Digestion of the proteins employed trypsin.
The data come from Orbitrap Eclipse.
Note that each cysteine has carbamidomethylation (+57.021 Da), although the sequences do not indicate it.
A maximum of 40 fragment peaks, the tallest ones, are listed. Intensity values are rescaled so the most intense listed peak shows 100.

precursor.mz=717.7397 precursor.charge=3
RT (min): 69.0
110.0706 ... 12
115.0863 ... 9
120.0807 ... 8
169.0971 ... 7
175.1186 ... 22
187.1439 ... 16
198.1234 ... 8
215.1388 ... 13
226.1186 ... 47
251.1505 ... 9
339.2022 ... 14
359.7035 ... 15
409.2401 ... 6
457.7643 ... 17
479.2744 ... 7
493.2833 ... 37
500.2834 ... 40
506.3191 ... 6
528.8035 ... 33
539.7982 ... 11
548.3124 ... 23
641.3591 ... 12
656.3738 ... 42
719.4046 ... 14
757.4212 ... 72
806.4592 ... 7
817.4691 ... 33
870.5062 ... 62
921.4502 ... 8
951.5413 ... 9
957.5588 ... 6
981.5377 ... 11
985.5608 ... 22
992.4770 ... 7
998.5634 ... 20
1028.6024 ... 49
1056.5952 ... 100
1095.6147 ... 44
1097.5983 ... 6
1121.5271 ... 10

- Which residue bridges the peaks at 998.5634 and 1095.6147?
  Delta = 97.0513; match: proline (P) (residue mass 97.0528).

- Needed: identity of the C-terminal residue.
  Residue: arginine (R).

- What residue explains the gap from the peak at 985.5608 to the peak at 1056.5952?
  Peak-to-peak difference 71.0344; matches alanine (A), residue mass 71.0371.

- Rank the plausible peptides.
  1. HLVRPDVPAAPQLTGVPLDR (99%)

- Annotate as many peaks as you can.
  1056.5952,b(10)
757.4212,y(7)
870.5062,y(8)
1028.6024,a(10)
226.1186,int PQ
1095.6147,y(10)
656.3738,y(6)
500.2834,y(4)
493.2833,b(9)(2+)
817.4691,b(7)
528.8035,b(10)(2+)
548.3124,y(10)(2+)
985.5608,b(9)
175.1186,y(1)
998.5634,y(9)
457.7643,b(8)(2+)
187.1439,int LT-CO
359.7035,b(6)(2+)
339.2022,int PQL
215.1388,int LT
110.0706,immonium H
641.3591,b(12)(2+)
539.7982,y(10)-NH3(2+)
981.5377,y(9)-NH3
251.1505,b(2)
198.1234,int PQ-CO
169.0971,int PA
409.2401,b(7)(2+)
506.3191,b(4)
957.5588,a(9)

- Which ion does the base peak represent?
  Peak at m/z 1056.5952, assigned b(10): the first 10 residues (HLVRPDVPAA), charge 1+.